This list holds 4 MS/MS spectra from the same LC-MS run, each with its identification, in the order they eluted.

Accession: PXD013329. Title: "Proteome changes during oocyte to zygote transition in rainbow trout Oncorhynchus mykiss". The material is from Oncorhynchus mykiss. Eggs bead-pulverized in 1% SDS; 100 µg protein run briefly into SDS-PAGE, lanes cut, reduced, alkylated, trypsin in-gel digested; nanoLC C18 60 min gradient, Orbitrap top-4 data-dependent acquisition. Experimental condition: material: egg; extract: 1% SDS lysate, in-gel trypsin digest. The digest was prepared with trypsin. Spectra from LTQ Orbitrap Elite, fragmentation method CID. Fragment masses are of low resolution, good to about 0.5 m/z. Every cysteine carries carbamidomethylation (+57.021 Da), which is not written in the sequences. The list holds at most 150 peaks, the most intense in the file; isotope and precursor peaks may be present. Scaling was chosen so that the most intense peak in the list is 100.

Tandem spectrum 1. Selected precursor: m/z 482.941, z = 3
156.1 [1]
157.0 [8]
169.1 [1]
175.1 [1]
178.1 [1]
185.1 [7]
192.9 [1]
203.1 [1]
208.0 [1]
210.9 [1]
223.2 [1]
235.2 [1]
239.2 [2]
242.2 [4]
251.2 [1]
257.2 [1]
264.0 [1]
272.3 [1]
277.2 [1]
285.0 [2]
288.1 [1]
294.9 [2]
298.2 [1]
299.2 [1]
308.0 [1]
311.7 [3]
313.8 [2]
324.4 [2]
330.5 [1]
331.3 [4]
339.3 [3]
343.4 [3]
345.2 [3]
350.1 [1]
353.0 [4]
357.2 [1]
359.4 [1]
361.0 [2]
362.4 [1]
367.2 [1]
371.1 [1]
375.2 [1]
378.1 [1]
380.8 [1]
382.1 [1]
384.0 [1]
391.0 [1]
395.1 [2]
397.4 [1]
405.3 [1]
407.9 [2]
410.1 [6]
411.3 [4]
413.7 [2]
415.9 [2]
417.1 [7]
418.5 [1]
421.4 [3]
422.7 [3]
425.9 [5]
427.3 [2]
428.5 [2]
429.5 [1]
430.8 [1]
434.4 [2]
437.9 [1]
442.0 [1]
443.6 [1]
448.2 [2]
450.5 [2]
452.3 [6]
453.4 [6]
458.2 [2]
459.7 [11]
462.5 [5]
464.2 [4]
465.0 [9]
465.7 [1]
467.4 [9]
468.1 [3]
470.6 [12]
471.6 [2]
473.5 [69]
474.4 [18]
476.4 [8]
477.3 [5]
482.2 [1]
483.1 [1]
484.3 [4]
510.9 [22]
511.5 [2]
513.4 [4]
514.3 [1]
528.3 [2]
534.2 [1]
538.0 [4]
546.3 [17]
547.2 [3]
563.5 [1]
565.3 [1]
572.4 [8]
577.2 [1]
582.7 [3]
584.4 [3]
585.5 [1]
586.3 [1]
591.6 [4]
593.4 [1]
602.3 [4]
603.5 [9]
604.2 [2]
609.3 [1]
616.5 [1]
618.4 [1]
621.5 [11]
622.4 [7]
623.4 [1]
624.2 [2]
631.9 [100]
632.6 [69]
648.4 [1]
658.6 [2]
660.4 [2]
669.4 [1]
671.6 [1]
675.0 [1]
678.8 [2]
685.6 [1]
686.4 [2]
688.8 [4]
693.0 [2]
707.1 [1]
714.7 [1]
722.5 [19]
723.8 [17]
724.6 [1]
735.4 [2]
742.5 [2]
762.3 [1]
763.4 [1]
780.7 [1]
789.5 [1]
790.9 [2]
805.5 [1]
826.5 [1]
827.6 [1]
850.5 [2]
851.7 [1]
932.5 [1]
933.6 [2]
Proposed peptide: ALGNAGHPASIKPIT
Confidence: 99%
Explained intensity: 39% | Specificity: one end was not made by the enzyme
Labelled peaks: 185.1: b2; 242.2: b3; 458.2: y4; 459.7: y14+++; 467.4: b6-NH3; 473.5: y9-H2O++; 510.9: y10++; 546.3: y11++; 603.5: y12++; 621.5: b7; 631.9: y13++

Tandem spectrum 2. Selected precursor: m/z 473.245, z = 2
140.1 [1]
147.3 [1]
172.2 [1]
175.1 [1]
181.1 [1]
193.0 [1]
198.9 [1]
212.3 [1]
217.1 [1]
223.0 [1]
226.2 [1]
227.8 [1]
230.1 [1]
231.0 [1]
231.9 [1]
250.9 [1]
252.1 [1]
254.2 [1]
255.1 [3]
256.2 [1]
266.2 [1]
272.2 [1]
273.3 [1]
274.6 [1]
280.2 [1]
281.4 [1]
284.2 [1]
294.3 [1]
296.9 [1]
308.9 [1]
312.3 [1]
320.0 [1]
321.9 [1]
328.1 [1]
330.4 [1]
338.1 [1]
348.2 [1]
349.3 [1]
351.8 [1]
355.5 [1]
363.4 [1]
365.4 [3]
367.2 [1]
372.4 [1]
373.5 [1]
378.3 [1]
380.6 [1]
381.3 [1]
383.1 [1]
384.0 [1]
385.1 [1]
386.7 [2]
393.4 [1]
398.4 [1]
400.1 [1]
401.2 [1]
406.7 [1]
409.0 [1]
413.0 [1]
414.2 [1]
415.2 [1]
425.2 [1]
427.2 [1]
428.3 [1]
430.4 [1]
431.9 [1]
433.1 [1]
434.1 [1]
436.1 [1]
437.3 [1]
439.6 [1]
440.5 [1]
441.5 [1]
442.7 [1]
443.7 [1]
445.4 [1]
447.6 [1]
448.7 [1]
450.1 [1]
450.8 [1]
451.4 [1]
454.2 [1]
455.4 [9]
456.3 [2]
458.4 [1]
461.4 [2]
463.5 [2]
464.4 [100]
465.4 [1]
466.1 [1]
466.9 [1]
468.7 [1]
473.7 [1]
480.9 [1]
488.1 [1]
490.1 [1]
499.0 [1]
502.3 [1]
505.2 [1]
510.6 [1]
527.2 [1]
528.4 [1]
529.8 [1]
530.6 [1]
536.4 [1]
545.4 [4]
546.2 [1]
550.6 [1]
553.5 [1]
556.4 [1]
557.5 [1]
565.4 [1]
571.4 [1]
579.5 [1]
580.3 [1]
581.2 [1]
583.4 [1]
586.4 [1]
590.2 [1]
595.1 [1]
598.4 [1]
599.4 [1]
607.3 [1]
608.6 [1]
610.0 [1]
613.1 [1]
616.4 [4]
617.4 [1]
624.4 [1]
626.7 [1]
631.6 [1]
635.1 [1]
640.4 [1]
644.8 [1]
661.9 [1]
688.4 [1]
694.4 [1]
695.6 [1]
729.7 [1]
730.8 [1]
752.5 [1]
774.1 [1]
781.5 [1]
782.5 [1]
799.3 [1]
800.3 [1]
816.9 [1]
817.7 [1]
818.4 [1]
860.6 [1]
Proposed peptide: ESLAFNHK
Confidence: 85%
Explained intensity: 64% | Specificity: one end was not made by the enzyme
Labelled peaks: 365.4: y6++; 464.4: parent-H2O++; 545.4: y4; 546.2: y4 isotope; 616.4: y5; 617.4: y5 isotope

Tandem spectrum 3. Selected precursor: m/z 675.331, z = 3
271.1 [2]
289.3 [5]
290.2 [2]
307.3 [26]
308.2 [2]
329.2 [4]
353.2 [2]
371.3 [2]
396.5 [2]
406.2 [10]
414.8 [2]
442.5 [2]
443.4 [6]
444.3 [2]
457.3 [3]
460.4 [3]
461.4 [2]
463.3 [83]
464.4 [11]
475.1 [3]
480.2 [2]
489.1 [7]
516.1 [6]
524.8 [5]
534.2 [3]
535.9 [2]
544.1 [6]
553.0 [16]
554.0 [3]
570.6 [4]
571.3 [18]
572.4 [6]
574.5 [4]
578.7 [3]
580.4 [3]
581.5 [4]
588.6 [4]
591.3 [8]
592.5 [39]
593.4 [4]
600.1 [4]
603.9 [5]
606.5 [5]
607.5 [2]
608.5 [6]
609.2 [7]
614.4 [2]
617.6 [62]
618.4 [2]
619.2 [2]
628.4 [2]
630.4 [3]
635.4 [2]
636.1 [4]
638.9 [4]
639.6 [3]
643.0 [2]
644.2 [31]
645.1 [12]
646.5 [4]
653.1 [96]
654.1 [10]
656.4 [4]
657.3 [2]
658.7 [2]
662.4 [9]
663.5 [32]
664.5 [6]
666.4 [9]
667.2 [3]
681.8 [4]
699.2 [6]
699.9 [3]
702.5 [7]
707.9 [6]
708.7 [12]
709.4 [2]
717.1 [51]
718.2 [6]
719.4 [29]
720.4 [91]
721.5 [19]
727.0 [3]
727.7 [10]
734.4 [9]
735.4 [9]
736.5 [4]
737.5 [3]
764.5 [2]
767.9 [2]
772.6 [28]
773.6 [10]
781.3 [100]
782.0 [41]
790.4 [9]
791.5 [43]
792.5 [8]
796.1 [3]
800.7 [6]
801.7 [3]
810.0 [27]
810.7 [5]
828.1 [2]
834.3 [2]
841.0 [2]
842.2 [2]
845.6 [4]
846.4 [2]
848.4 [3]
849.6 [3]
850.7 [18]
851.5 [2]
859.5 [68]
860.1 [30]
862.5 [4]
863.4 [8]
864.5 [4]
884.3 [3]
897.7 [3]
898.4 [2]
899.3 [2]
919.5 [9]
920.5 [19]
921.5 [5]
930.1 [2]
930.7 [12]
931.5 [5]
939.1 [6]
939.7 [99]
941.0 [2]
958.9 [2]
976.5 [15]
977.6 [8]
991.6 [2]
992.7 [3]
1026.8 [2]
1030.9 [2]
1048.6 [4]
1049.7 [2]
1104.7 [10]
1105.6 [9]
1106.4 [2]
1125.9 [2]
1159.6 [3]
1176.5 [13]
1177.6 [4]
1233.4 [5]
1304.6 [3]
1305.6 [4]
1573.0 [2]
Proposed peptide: KTQNVYELQEAGAQ[+0.9840]GVCK
Confidence: 95%
Explained intensity: 67%
Labelled peaks: 307.3: y2; 406.2: y3; 463.3: y4; 464.4: y4 isotope; 524.8: y10++; 553.0: b9++; 571.3: b5; 592.5: y5; 593.4: y5 isotope; 617.6: b10++; 644.2: b11-H2O++; 653.1: b11++; 663.5: y6; 664.5: y6 isotope; 717.1: b13++; 720.4: y7; 721.5: y7 isotope; 727.7: y13++; 734.4: b6; 772.6: b14-H2O++; 781.3: b14++; 791.5: y8; 792.5: y8 isotope; 810.0: b15++; 850.7: b16-H2O++; 859.5: b16++; 863.4: b7; 864.5: b7 isotope; 920.5: y9; 921.5: y9 isotope; 930.7: b17-H2O++; 939.7: b17++; 976.5: b8; 977.6: b8 isotope; 1048.6: y10; 1049.7: y10 isotope; 1104.7: b9

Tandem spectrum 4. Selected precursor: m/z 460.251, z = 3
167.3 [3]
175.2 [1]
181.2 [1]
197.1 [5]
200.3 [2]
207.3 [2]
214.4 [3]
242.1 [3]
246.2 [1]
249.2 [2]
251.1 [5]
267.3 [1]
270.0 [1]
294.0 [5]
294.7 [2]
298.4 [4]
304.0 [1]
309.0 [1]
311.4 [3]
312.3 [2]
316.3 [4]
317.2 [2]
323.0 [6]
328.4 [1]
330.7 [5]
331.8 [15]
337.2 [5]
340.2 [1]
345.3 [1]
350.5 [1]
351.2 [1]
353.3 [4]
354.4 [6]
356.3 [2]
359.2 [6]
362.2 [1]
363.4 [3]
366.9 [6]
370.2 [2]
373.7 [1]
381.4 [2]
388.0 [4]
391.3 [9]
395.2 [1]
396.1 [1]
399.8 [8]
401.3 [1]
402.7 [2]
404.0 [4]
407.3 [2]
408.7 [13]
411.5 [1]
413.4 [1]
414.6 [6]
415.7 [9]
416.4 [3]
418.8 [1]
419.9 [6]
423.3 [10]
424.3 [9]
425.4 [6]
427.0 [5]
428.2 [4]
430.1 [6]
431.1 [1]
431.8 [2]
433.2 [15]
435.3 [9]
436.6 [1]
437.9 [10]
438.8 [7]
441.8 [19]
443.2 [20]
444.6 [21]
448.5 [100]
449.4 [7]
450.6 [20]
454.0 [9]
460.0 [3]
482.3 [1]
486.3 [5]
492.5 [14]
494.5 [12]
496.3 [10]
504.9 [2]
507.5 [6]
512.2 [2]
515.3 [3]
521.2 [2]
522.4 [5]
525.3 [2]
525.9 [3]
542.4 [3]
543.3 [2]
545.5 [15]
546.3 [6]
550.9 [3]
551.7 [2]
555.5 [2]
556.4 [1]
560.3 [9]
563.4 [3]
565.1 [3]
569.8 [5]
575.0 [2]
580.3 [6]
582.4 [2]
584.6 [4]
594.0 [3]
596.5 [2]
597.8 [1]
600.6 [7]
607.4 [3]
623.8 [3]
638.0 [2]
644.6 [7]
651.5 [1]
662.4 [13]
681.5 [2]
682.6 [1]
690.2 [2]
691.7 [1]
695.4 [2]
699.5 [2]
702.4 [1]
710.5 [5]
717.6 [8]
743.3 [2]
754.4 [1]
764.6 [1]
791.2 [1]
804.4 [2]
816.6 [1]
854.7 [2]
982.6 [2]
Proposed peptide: QIQFTVVATSER
Confidence: 99%
Explained intensity: 17%
Labelled peaks: 331.8: y6++; 391.3: y3; 408.7: b7++; 435.3: b8-H2O++; 444.6: b8++; 492.5: y4; 496.3: y9-H2O++; 563.4: y5; 662.4: y6; 717.6: b6